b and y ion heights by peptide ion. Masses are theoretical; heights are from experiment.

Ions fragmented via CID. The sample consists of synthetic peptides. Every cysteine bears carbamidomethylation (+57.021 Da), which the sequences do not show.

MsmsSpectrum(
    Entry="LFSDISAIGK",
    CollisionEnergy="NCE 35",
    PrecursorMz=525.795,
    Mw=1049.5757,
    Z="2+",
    msms=[(204.1343,50,"y2"),(261.1598,300,"b2"),(317.2183,25,"y3"),(348.1918,37,"b3"),(388.2554,37,"y4"),(395.7189,12,"y8 2+"),(463.2187,50,"b4"),(469.2531,37,"y9 2+"),(475.2875,100,"y5"),(576.3028,37,"b5"),(588.3715,50,"y6"),(663.3348,12,"b6"),(703.3985,75,"y7"),(734.3719,12,"b7"),(790.4305,999,"y8"),(847.4560,62,"b8"),(904.4775,25,"b9"),(937.4989,37,"y9")]
)

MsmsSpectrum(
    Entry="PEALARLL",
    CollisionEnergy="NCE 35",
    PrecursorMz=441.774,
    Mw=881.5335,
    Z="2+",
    msms=[(227.1026,400,"b2"),(245.1860,20,"y2"),(298.1397,210,"b3"),(319.6847,80,"b6 2+"),(328.7263,20,"y6 2+"),(376.2267,180,"b7 2+"),(401.2871,60,"y3"),(411.2238,90,"b4"),(472.3242,320,"y4"),(482.2609,10,"b5"),(585.4083,260,"y5"),(638.3621,40,"b6"),(656.4454,999,"y6"),(751.4461,20,"b7"),(785.4880,160,"y7")]
)

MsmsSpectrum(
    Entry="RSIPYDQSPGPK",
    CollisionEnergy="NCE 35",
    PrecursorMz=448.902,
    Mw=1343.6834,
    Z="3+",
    msms=[(147.1128,24,"y1"),(199.6235,36,"y4 2+"),(227.6423,421,"b4 2+"),(243.1396,24,"y5 2+"),(244.1404,120,"b2"),(301.1870,24,"y3"),(307.1689,180,"y6 2+"),(309.1739,132,"b5 2+"),(357.2245,999,"b3"),(364.6823,409,"y7 2+"),(366.6874,373,"b6 2+"),(398.2398,217,"y4"),(430.7167,265,"b7 2+"),(454.2773,96,"b4"),(474.2327,156,"b8 2+"),(485.2718,470,"y5"),(494.7404,144,"y9 2+"),(522.7591,24,"b9 2+"),(551.2824,24,"y10 2+"),(599.7962,24,"b11 2+"),(613.3304,445,"y6"),(617.3406,361,"b5"),(728.3574,373,"y7"),(732.3675,144,"b6"),(891.4207,36,"y8")]
)

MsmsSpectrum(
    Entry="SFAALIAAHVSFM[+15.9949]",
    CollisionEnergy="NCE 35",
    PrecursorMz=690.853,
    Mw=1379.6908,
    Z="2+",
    msms=[(235.1077,20,"b2"),(306.1448,30,"b3"),(313.1216,539,"y2"),(377.1819,60,"b4"),(389.6812,20,"y7 2+"),(400.1537,170,"y3"),(441.7452,30,"b9 2+"),(446.2233,10,"y8 2+"),(490.2660,170,"b5"),(491.2794,50,"b10 2+"),(499.2221,210,"y4"),(502.7653,40,"y9 2+"),(534.7955,20,"b11 2+"),(538.2839,30,"y10 2+"),(573.8024,50,"y11 2+"),(603.3501,230,"b6"),(608.3297,30,"b12 2+"),(636.2810,260,"y5"),(647.3367,50,"y12 2+"),(674.3872,230,"b7"),(707.3181,370,"y6"),(745.4243,110,"b8"),(778.3552,490,"y7"),(882.4832,290,"b9"),(891.4393,390,"y8"),(981.5516,420,"b10"),(1004.5234,110,"y9"),(1068.5836,999,"b11"),(1075.5604,40,"y10"),(1146.5975,30,"y11"),(1215.6521,450,"b12")]
)

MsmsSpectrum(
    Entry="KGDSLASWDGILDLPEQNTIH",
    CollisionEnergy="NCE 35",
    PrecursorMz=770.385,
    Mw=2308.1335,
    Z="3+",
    msms=[(370.2085,10,"y3"),(371.1799,10,"y6 2+"),(419.7063,250,"y7 2+"),(476.2484,90,"y8 2+"),(484.2514,30,"y4"),(501.2667,20,"b5"),(509.2354,10,"b10 2+"),(533.7618,30,"y9 2+"),(565.7775,50,"b11 2+"),(572.3038,40,"b6"),(590.3038,90,"y10 2+"),(612.3100,30,"y5"),(622.3195,100,"b12 2+"),(646.8459,10,"y11 2+"),(659.3359,30,"b7"),(675.3566,20,"y12 2+"),(679.8329,420,"b13 2+"),(732.8701,20,"y13 2+"),(736.3750,779,"b14 2+"),(741.3526,40,"y6"),(825.9097,10,"y14 2+"),(838.4053,999,"y7"),(845.4152,20,"b8"),(849.4227,30,"b16 2+"),(869.4258,30,"y15 2+"),(904.9443,20,"y16 2+"),(913.4520,60,"b17 2+"),(951.4894,80,"y8"),(960.4421,20,"b9"),(961.4863,20,"y17 2+"),(970.4734,40,"b18 2+"),(1017.4636,40,"b10"),(1020.9973,20,"b19 2+"),(1066.5164,170,"y9"),(1077.5393,60,"b20 2+"),(1091.0266,40,"y20 2+"),(1130.5476,110,"b11"),(1179.6005,50,"y10"),(1243.6317,30,"b12"),(1358.6587,60,"b13"),(1471.7427,80,"b14")]
)

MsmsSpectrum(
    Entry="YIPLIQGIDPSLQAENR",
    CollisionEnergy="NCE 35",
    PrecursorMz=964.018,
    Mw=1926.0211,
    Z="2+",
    msms=[(487.2915,20,"b4"),(489.2416,30,"y4"),(600.3755,40,"b5"),(617.3002,30,"y5"),(664.3337,10,"y12 2+"),(720.8757,50,"y13 2+"),(728.4341,40,"b6"),(730.3842,10,"y6"),(785.4556,30,"b7"),(817.4163,60,"y7"),(825.9441,999,"y15 2+"),(882.4861,10,"y16 2+"),(898.5397,80,"b8"),(914.4690,360,"y8"),(1013.5666,120,"b9"),(1029.4960,190,"y9"),(1142.5801,30,"y10"),(1199.6014,180,"y11"),(1310.7355,60,"b12"),(1327.6600,110,"y12"),(1438.7941,10,"b13"),(1440.7441,40,"y13"),(1650.8810,20,"y15")]
)

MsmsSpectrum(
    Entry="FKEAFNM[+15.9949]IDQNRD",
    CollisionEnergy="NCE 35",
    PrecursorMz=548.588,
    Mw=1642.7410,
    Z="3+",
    msms=[(266.6273,20,"y4 2+"),(276.1707,70,"b2"),(290.1459,30,"y2"),(324.1408,60,"y5 2+"),(369.1845,20,"b6 2+"),(380.6828,110,"y6 2+"),(404.1888,140,"y3"),(405.2133,50,"b3"),(442.7022,260,"b7 2+"),(454.2005,130,"y7 2+"),(476.2504,210,"b4"),(499.2442,300,"b8 2+"),(511.2220,170,"y8 2+"),(532.2474,270,"y4"),(556.7577,80,"b9 2+"),(584.7562,100,"y9 2+"),(620.2748,60,"y10 2+"),(623.3188,140,"b5"),(647.2744,999,"y5"),(677.8085,30,"b11 2+"),(684.7961,130,"y11 2+"),(737.3617,90,"b6"),(748.8436,40,"y12 2+"),(755.8590,90,"b12 2+"),(760.3584,310,"y6"),(884.3971,140,"b7"),(907.3938,20,"y7"),(997.4811,40,"b8"),(1112.5081,10,"b9")]
)